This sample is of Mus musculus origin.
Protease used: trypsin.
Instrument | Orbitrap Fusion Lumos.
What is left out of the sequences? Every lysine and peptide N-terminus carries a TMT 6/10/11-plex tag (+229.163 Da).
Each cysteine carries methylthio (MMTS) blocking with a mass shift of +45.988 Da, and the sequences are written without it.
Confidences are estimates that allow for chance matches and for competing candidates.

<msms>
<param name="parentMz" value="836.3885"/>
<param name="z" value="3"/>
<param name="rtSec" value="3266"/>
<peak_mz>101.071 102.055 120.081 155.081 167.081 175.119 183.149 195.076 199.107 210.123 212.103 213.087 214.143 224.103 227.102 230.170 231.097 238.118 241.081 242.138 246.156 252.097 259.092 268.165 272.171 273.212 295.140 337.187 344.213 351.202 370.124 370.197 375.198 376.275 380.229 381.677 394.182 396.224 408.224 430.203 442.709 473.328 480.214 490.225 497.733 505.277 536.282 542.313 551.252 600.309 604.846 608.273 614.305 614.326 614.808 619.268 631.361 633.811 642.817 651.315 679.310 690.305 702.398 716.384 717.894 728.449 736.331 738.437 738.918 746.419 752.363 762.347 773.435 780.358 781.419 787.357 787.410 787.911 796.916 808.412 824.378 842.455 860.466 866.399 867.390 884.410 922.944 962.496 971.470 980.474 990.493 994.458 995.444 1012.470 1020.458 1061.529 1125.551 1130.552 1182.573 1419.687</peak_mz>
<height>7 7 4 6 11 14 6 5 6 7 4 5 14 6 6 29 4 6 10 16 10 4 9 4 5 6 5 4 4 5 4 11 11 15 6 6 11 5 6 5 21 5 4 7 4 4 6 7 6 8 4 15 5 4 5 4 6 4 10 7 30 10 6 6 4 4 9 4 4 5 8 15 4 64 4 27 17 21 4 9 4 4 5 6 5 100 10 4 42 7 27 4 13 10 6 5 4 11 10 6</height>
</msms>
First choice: CTAGATPLAS(ph)PGLQPPAEDEAR
Certainty: secure, 99%
Precursor mass error: +0.0 ppm
Matched intensity: 55%
Cleavages seen: 18 of 21
Precursor neutral mass: 2506.144 Da
Residues the ladder does not order: C1-T2, P7-L8, S10-P11
Explained peaks: imm Q 101.071, imm E 102.055, int(PG) 155.081, y1 175.119, int(TP) 199.107, cleaved tag 230.170, y2 246.156, int(PGL) 268.165, y3 375.198, y7²⁺ 394.182, int(PGLQ) 396.224, y8²⁺ 442.709, b2 480.214, y4 490.225, y9-H2O²⁺ 497.733, b3 551.252, b4 608.273, y5 619.268, a5 651.315, b5 679.310, y6 690.305, a6 752.363, b6-H2O 762.347, b6 780.358, y7 787.357, y8-H2O 866.399, y8-NH3 867.390, y8 884.410, a8 962.496, b8 990.493, y9-H2O 994.458, y9-NH3 995.444, y9 1012.470, b9 1061.529, y10 1125.551, b10-H3PO4 1130.552, y11 1182.573, y14-H3PO4 1419.687